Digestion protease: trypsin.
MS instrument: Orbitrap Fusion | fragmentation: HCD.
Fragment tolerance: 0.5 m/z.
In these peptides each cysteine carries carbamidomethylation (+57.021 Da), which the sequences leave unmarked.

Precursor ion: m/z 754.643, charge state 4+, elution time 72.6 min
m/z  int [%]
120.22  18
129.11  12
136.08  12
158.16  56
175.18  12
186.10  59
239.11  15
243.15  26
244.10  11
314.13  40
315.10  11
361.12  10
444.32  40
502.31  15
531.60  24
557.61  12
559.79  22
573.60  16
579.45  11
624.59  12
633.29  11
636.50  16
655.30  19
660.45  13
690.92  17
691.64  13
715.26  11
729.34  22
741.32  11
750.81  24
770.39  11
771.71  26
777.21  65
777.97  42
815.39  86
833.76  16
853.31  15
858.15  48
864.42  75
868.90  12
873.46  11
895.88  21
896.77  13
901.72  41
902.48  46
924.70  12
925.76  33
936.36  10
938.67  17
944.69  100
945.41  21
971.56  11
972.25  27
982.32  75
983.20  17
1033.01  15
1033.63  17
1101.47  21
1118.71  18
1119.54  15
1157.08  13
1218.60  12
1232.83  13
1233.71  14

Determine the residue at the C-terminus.
Arginine, i.e. R.

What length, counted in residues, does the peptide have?
It contains 30 residues.

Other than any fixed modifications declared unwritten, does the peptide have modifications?
Modifications to report: none.

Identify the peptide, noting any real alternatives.
NAGAIFLGAHTPEAIGDYVGGPNHVLPTAR 0.99

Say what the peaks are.
120.22 imm(F) | 136.08 imm(Y) | 158.16 a2 | 175.18 y1 | 186.10 b2 | 243.15 b3 | 314.13 b4 | 444.32 y4 | 559.79 y11++ | 655.30 y19+++ | 690.92 y13++ | 777.21 y15++ or y23+++ | 815.39 b9 | 833.76 y16++ | 868.90 y17++ | 901.72 y26+++ | 982.32 y19++ | 1033.01 y20++ | 1118.71 y11 | 1119.54 y11 isotope

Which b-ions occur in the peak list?
b2, b3, b4 and b9.